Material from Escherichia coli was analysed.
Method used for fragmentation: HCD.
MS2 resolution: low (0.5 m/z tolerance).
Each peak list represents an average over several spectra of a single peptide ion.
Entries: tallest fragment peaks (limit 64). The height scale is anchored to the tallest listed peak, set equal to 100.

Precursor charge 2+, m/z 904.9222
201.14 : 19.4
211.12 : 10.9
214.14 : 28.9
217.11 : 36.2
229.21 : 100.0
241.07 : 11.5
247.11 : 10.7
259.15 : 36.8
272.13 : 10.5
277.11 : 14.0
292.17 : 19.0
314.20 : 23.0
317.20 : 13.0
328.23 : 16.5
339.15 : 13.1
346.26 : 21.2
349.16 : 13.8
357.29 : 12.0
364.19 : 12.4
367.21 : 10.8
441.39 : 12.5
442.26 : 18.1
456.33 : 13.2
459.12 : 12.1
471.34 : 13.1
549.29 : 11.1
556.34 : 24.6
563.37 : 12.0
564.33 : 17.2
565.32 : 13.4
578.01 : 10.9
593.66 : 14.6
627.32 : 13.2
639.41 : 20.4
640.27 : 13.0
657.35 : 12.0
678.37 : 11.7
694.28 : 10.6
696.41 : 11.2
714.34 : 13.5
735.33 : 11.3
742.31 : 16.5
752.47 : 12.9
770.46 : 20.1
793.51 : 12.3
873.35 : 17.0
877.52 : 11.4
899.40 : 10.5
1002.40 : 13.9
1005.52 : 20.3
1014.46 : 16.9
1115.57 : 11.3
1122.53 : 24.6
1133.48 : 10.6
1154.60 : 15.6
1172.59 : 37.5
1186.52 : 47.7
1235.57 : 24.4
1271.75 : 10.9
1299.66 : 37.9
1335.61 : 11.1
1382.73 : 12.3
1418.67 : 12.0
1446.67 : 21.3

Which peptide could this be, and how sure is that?
1) AAAMNPTLEDTGYQVEV, 0.99

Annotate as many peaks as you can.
[(214.14, "b3"), (229.21, "y2-18 or y4-17^2"), (247.11, "y2"), (317.20, "a4"), (328.23, "y3-18 or b4-17"), (346.26, "y3"), (442.26, "b5-17"), (456.33, "y4-18"), (459.12, "b5"), (556.34, "b6"), (639.41, "b7-18"), (657.35, "b7"), (694.28, "y6"), (752.47, "b8-18"), (770.46, "b8"), (899.40, "b9"), (1014.46, "b10"), (1115.57, "b11"), (1154.60, "b12-18"), (1172.59, "b12"), (1335.61, "b13"), (1446.67, "b14-17")]